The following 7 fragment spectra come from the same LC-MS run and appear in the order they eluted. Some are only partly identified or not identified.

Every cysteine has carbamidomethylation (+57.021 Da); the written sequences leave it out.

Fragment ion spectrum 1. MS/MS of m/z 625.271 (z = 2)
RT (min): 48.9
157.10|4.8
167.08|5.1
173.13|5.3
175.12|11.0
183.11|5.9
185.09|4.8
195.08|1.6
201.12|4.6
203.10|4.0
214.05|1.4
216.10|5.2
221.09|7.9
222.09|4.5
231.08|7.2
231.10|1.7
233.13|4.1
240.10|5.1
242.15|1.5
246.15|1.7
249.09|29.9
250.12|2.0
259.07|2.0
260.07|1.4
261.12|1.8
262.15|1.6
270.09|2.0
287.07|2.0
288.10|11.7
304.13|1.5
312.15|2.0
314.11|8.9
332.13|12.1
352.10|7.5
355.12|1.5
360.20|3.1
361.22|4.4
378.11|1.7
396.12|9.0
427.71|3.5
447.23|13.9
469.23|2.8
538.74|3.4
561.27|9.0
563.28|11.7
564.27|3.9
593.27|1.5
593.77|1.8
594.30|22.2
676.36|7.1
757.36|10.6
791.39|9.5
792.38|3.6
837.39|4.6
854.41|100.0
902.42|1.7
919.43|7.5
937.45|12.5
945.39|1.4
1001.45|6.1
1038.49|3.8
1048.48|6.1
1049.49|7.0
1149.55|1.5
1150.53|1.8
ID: M[+15.9949]TM[+15.9949]PYFSNAR [secure]
Explained peaks:
157.10|4.8 (none)
167.08|5.1 (none)
173.13|5.3 (none)
175.12|11.0 (y(1))
183.11|5.9 (none)
185.09|4.8 (b(2)-CH4SO)
195.08|1.6 (none)
201.12|4.6 (none)
203.10|4.0 (none)
214.05|1.4 (none)
216.10|5.2 (none)
221.09|7.9 (a(2))
222.09|4.5 (none)
231.08|7.2 (b(2)-H2O)
231.10|1.7 (none)
233.13|4.1 (int PY-CO)
240.10|5.1 (none)
242.15|1.5 (none)
246.15|1.7 (y(2))
249.09|29.9 (b(2))
250.12|2.0 (none)
259.07|2.0 (none)
260.07|1.4 (none)
261.12|1.8 (int PY)
262.15|1.6 (none)
270.09|2.0 (none)
287.07|2.0 (none)
288.10|11.7 (none)
304.13|1.5 (none)
312.15|2.0 (none)
314.11|8.9 (none)
332.13|12.1 (b(3)-CH4SO)
352.10|7.5 (none)
355.12|1.5 (none)
360.20|3.1 (y(3))
361.22|4.4 (none)
378.11|1.7 (b(3)-H2O)
396.12|9.0 (b(3))
427.71|3.5 (y(7)++)
447.23|13.9 (y(4))
469.23|2.8 (none)
538.74|3.4 (none)
561.27|9.0 (none)
563.28|11.7 (none)
564.27|3.9 (none)
593.27|1.5 (prec-CH4SO++)
593.77|1.8 (prec-CH4SO++ M+1)
594.30|22.2 (y(5))
676.36|7.1 (none)
757.36|10.6 (y(6))
791.39|9.5 (none)
792.38|3.6 (none)
837.39|4.6 (y(7)-NH3)
854.41|100.0 (y(7))
902.42|1.7 (none)
919.43|7.5 (none)
937.45|12.5 (y(8)-CH4SO)
945.39|1.4 (none)
1001.45|6.1 (y(8))
1038.49|3.8 (y(9)-CH4SO)
1048.48|6.1 (none)
1049.49|7.0 (none)
1149.55|1.5 (none)
1150.53|1.8 (none)

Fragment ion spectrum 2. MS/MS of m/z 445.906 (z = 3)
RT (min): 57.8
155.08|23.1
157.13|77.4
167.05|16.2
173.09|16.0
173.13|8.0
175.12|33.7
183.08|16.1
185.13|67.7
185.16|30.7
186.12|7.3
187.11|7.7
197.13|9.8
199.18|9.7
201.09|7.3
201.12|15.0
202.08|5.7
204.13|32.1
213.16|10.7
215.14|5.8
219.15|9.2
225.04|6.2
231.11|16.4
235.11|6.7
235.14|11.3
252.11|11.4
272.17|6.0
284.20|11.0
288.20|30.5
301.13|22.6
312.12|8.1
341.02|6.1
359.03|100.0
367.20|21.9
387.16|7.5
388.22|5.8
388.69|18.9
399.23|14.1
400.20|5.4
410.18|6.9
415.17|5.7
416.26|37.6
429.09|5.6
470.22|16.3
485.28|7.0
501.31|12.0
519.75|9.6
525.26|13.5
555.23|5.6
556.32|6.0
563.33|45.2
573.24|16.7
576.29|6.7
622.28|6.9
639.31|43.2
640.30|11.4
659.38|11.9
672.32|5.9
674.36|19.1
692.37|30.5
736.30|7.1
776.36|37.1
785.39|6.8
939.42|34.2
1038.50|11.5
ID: IALVYHNSAYGK [secure]
Explained peaks:
155.08|23.1 (none)
157.13|77.4 (a(2))
167.05|16.2 (none)
173.09|16.0 (none)
173.13|8.0 (none)
175.12|33.7 (none)
183.08|16.1 (none)
185.13|67.7 (b(2))
185.16|30.7 (none)
186.12|7.3 (y(2)-H2O)
187.11|7.7 (y(2)-NH3)
197.13|9.8 (none)
199.18|9.7 (none)
201.09|7.3 (none)
201.12|15.0 (none)
202.08|5.7 (none)
204.13|32.1 (y(2))
213.16|10.7 (none)
215.14|5.8 (none)
219.15|9.2 (none)
225.04|6.2 (none)
231.11|16.4 (none)
235.11|6.7 (none)
235.14|11.3 (none)
252.11|11.4 (none)
272.17|6.0 (none)
284.20|11.0 (int ALV)
288.20|30.5 (none)
301.13|22.6 (none)
312.12|8.1 (none)
341.02|6.1 (none)
359.03|100.0 (none)
367.20|21.9 (y(3))
387.16|7.5 (none)
388.22|5.8 (none)
388.69|18.9 (y(7)++)
399.23|14.1 (none)
400.20|5.4 (int VYH)
410.18|6.9 (int HNSA)
415.17|5.7 (int YHN)
416.26|37.6 (none)
429.09|5.6 (none)
470.22|16.3 (y(8)++)
485.28|7.0 (none)
501.31|12.0 (none)
519.75|9.6 (y(9)++)
525.26|13.5 (y(5))
555.23|5.6 (none)
556.32|6.0 (none)
563.33|45.2 (none)
573.24|16.7 (none)
576.29|6.7 (y(10)++)
622.28|6.9 (y(6)-NH3)
639.31|43.2 (y(6))
640.30|11.4 (none)
659.38|11.9 (none)
672.32|5.9 (none)
674.36|19.1 (none)
692.37|30.5 (none)
736.30|7.1 (none)
776.36|37.1 (y(7))
785.39|6.8 (none)
939.42|34.2 (y(8))
1038.50|11.5 (y(9))

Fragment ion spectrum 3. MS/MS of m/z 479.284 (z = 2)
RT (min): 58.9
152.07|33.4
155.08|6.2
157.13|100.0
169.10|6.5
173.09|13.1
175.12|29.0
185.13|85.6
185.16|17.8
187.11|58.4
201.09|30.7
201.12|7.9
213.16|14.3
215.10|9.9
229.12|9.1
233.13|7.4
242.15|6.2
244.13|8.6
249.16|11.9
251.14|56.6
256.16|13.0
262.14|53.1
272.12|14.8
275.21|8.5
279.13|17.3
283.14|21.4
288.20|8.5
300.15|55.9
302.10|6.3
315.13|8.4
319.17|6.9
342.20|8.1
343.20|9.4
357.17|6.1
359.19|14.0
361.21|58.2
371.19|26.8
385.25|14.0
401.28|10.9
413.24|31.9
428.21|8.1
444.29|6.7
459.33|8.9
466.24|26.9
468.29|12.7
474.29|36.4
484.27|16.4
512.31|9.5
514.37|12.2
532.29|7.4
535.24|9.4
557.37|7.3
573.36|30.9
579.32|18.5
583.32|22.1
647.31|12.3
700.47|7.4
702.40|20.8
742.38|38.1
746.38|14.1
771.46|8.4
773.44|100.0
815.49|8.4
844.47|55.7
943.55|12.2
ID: LAAEVIVDK [secure]
Explained peaks:
152.07|33.4 (none)
155.08|6.2 (none)
157.13|100.0 (a(2))
169.10|6.5 (none)
173.09|13.1 (int AE-CO)
175.12|29.0 (none)
185.13|85.6 (b(2))
185.16|17.8 (int VI-CO)
187.11|58.4 (int VD-CO)
201.09|30.7 (int AE)
201.12|7.9 (int EV-CO)
213.16|14.3 (int VI)
215.10|9.9 (int VD)
229.12|9.1 (int EV)
233.13|7.4 (none)
242.15|6.2 (none)
244.13|8.6 (y(2)-H2O)
249.16|11.9 (none)
251.14|56.6 (none)
256.16|13.0 (b(3))
262.14|53.1 (y(2))
272.12|14.8 (int AAE)
275.21|8.5 (none)
279.13|17.3 (none)
283.14|21.4 (none)
288.20|8.5 (none)
300.15|55.9 (int AEV)
302.10|6.3 (none)
315.13|8.4 (none)
319.17|6.9 (none)
342.20|8.1 (int EVI)
343.20|9.4 (y(3)-H2O)
357.17|6.1 (none)
359.19|14.0 (none)
361.21|58.2 (y(3))
371.19|26.8 (int AAEV)
385.25|14.0 (none)
401.28|10.9 (none)
413.24|31.9 (int AEVI)
428.21|8.1 (none)
444.29|6.7 (none)
459.33|8.9 (none)
466.24|26.9 (none)
468.29|12.7 (none)
474.29|36.4 (y(4))
484.27|16.4 (b(5))
512.31|9.5 (none)
514.37|12.2 (none)
532.29|7.4 (none)
535.24|9.4 (none)
557.37|7.3 (none)
573.36|30.9 (y(5))
579.32|18.5 (none)
583.32|22.1 (none)
647.31|12.3 (none)
700.47|7.4 (none)
702.40|20.8 (y(6))
742.38|38.1 (none)
746.38|14.1 (none)
771.46|8.4 (none)
773.44|100.0 (y(7))
815.49|8.4 (none)
844.47|55.7 (y(8))
943.55|12.2 (none)

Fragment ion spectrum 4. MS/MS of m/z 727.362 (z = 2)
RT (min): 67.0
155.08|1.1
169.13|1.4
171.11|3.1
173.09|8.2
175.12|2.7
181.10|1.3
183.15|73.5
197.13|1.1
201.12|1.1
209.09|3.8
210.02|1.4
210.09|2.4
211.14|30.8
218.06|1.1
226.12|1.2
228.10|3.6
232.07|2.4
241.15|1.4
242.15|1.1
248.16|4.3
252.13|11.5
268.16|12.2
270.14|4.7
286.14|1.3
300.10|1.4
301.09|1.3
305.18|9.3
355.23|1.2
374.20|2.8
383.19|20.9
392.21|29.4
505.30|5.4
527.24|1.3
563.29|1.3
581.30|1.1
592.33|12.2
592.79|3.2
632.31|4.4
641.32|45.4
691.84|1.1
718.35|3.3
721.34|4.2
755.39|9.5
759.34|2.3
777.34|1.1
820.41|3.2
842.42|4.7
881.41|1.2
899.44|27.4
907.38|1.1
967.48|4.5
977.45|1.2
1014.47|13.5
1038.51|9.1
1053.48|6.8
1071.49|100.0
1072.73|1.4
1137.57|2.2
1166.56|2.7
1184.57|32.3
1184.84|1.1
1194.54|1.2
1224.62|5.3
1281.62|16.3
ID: unassigned

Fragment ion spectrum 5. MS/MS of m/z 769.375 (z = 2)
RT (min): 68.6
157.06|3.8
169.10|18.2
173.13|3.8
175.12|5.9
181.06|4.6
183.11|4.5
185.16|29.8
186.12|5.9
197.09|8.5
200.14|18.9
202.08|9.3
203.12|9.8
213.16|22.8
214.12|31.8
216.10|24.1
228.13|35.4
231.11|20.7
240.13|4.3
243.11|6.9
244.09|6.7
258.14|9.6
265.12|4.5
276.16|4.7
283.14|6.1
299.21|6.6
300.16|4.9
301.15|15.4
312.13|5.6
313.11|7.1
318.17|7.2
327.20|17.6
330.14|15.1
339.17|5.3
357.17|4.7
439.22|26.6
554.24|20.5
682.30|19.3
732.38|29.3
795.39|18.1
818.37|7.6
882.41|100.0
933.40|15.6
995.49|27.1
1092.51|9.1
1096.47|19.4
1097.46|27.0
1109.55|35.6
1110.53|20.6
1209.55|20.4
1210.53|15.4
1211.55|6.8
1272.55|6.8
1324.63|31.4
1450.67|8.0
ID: no peptide assigned

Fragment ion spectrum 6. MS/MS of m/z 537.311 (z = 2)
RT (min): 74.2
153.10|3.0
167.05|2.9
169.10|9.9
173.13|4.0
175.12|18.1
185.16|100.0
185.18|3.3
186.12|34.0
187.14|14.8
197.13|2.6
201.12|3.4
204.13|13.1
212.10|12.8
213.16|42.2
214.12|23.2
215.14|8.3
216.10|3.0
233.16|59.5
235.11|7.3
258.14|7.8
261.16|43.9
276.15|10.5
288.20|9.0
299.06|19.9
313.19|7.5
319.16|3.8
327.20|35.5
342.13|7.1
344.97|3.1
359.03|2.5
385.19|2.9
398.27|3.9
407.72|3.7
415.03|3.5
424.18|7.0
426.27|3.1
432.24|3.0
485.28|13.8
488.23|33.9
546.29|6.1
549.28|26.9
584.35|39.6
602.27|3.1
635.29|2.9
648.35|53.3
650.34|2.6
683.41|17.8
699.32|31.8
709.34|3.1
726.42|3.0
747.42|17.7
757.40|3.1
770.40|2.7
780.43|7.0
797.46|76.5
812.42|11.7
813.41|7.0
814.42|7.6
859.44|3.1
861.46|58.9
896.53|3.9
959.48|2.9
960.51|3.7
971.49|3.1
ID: LVNVVNM[+15.9949]IR [secure]
Explained peaks:
153.10|3.0 (none)
167.05|2.9 (none)
169.10|9.9 (none)
173.13|4.0 (none)
175.12|18.1 (y(1))
185.16|100.0 (a(2))
185.18|3.3 (none)
186.12|34.0 (none)
187.14|14.8 (none)
197.13|2.6 (none)
201.12|3.4 (none)
204.13|13.1 (none)
212.10|12.8 (none)
213.16|42.2 (b(2))
214.12|23.2 (none)
215.14|8.3 (none)
216.10|3.0 (none)
233.16|59.5 (none)
235.11|7.3 (none)
258.14|7.8 (none)
261.16|43.9 (none)
276.15|10.5 (none)
288.20|9.0 (y(2))
299.06|19.9 (none)
313.19|7.5 (int VNV)
319.16|3.8 (none)
327.20|35.5 (b(3))
342.13|7.1 (none)
344.97|3.1 (none)
359.03|2.5 (none)
385.19|2.9 (none)
398.27|3.9 (a(4))
407.72|3.7 (none)
415.03|3.5 (none)
424.18|7.0 (none)
426.27|3.1 (b(4))
432.24|3.0 (none)
485.28|13.8 (y(4)-CH4SO)
488.23|33.9 (none)
546.29|6.1 (none)
549.28|26.9 (y(4))
584.35|39.6 (y(5)-CH4SO)
602.27|3.1 (none)
635.29|2.9 (none)
648.35|53.3 (y(5))
650.34|2.6 (none)
683.41|17.8 (y(6)-CH4SO)
699.32|31.8 (none)
709.34|3.1 (none)
726.42|3.0 (none)
747.42|17.7 (y(6))
757.40|3.1 (none)
770.40|2.7 (none)
780.43|7.0 (none)
797.46|76.5 (y(7)-CH4SO)
812.42|11.7 (none)
813.41|7.0 (none)
814.42|7.6 (none)
859.44|3.1 (none)
861.46|58.9 (y(7))
896.53|3.9 (y(8)-CH4SO)
959.48|2.9 (none)
960.51|3.7 (none)
971.49|3.1 (none)

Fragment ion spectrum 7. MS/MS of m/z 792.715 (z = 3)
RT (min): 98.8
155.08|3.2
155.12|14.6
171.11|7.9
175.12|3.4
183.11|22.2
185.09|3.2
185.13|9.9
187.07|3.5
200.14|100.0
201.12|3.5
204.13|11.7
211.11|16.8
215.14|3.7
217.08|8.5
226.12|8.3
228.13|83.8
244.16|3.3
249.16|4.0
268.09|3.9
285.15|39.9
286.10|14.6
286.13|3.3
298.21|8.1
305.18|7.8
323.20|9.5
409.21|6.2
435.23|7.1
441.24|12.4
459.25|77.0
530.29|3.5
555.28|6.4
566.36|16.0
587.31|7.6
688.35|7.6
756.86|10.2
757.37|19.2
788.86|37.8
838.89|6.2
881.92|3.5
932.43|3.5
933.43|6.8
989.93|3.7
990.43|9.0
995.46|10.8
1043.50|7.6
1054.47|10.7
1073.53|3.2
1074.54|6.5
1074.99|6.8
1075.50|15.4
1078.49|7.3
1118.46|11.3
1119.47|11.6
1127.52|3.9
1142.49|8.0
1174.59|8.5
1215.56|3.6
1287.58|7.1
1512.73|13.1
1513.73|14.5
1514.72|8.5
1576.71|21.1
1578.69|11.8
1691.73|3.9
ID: NLGLDTSVPSLHM[+15.9949]CFTGAPGTGK [secure]
Explained peaks:
155.08|3.2 (int PG)
155.12|14.6 (none)
171.11|7.9 (int LG)
175.12|3.4 (none)
183.11|22.2 (int SL-H2O)
185.09|3.2 (int PS)
185.13|9.9 (none)
187.07|3.5 (none)
200.14|100.0 (a(2))
201.12|3.5 (int SL)
204.13|11.7 (y(2))
211.11|16.8 (b(2)-NH3)
215.14|3.7 (none)
217.08|8.5 (int DT)
226.12|8.3 (int GAP)
228.13|83.8 (b(2))
244.16|3.3 (none)
249.16|4.0 (none)
268.09|3.9 (none)
285.15|39.9 (b(3))
286.10|14.6 (none)
286.13|3.3 (int GLD)
298.21|8.1 (none)
305.18|7.8 (y(3))
323.20|9.5 (none)
409.21|6.2 (y(9)-H2O++)
435.23|7.1 (int PSLH)
441.24|12.4 (y(5)-H2O)
459.25|77.0 (y(5))
530.29|3.5 (y(6))
555.28|6.4 (none)
566.36|16.0 (none)
587.31|7.6 (y(7))
688.35|7.6 (y(8))
756.86|10.2 (y(15)-CH4SO++)
757.37|19.2 (none)
788.86|37.8 (y(15)++)
838.89|6.2 (none)
881.92|3.5 (y(17)++)
932.43|3.5 (y(18)++)
933.43|6.8 (none)
989.93|3.7 (y(19)++)
990.43|9.0 (none)
995.46|10.8 (y(10))
1043.50|7.6 (none)
1054.47|10.7 (none)
1073.53|3.2 (none)
1074.54|6.5 (none)
1074.99|6.8 (y(21)++)
1075.50|15.4 (y(21)++ M+1)
1078.49|7.3 (b(21)-NH3++)
1118.46|11.3 (none)
1119.47|11.6 (none)
1127.52|3.9 (none)
1142.49|8.0 (y(11))
1174.59|8.5 (none)
1215.56|3.6 (none)
1287.58|7.1 (none)
1512.73|13.1 (none)
1513.73|14.5 (none)
1514.72|8.5 (none)
1576.71|21.1 (y(15))
1578.69|11.8 (none)
1691.73|3.9 (none)

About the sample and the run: The protease here was trypsin. Mass spectrometer used: Q Exactive.